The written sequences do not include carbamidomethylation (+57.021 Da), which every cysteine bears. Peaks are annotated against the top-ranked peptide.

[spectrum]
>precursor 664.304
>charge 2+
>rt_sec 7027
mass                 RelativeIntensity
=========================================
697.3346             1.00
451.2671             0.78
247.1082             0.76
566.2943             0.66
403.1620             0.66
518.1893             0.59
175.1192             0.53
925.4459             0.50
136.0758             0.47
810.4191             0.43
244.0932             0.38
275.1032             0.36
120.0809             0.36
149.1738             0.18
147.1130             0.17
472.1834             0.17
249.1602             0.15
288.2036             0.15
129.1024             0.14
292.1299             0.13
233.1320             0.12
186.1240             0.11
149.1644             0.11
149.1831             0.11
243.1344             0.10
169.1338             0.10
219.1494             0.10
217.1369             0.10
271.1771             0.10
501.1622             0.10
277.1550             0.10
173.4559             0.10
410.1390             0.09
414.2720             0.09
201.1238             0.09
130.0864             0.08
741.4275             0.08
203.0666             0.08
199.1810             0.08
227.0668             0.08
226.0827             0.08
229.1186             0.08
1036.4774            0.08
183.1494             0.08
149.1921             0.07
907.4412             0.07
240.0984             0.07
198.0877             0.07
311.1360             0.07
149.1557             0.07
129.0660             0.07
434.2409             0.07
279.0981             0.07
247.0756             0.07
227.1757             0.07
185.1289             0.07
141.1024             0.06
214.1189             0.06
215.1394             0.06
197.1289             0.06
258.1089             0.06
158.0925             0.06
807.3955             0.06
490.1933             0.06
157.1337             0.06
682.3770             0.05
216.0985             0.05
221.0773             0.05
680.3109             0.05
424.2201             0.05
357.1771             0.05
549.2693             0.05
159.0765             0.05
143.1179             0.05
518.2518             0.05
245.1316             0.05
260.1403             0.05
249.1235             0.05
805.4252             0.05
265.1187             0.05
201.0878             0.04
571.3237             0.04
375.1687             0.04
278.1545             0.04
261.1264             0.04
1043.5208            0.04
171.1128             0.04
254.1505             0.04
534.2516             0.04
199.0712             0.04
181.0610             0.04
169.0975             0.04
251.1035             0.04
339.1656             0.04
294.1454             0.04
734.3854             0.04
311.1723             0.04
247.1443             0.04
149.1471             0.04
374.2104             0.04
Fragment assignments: 697.3346 y5 | 451.2671 y3 | 247.1082 a2 | 566.2943 y4 | 403.1620 b3 | 518.1893 b4 | 175.1192 y1 | 925.4459 y7 | 136.0758 imm. Y | 810.4191 y6 | 244.0932 int(QD) | 275.1032 b2 | 249.1602 int(YI-28) | 288.2036 y2 | 292.1299 int(YQ) | 217.1369 int(LM-28) | 271.1771 y2-17 | 501.1622 b4-17 | 277.1550 int(YI) | 410.1390 int(MDY) | 201.1238 int(DL-28) | 229.1186 int(DL) | 1036.4774 y8-17 | 907.4412 y7-18 | 434.2409 y3-17 | 279.0981 int(DY) | 247.0756 int(MD) | 158.0925 y1-17 | 490.1933 a4 | 216.0985 int(QD-28) | 680.3109 y5-17 | 357.1771 int(QDL) | 549.2693 y4-17 | 518.2518 y8-18^2 | 245.1316 int(LM) | 375.1687 a3 | 251.1035 int(DY-28)
Top candidate: [Gln->pyro-Glu]-QYQDLMDYIR (firm)
Molecular formula: C59H86N14O19S; Theoretical neutral mass: 1326.5914 Da; Explained intensity: 66%; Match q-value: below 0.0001; Measured neutral mass: 1326.593 Da; Order not shown by the fragments: Q1-Y2

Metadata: Sample source (organism): Fusobacterium nucleatum subsp. nucleatum ATCC 23726. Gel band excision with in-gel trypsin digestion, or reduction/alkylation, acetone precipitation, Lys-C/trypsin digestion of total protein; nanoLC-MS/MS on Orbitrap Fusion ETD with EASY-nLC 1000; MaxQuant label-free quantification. Sample details: strain: ATCC 23726; material: cells; genome: NZ_CP028109.1. Digestion protease: trypsin. Acquisition: HCD on Orbitrap Fusion.